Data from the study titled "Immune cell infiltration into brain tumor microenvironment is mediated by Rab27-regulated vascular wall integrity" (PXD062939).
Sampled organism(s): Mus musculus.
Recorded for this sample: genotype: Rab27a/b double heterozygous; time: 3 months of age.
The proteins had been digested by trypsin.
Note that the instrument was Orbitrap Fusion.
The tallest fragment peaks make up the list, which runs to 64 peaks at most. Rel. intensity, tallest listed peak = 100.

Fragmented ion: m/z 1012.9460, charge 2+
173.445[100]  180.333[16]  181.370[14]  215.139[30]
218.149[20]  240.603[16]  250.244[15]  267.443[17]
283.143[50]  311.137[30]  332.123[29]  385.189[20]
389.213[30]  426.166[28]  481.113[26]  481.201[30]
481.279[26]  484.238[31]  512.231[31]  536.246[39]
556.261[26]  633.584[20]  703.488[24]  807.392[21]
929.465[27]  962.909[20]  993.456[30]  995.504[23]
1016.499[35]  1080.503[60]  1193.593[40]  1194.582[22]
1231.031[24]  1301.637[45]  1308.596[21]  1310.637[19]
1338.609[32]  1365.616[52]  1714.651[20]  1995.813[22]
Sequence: YFDSFGDLSS(+27.99)ASAIM(+15.99)GNAK, 80% / something unlisted, 20%
Ions assigned:
218.149: y2
283.143: a2
311.137: b2
389.213: y4
426.166: b3
536.246: y5
807.392: y8
929.465: y10-CH4SO
993.456: y10
1016.499: y11-CH4SO
1080.503: y11
1193.593: y12
1308.596: y13
1365.616: y14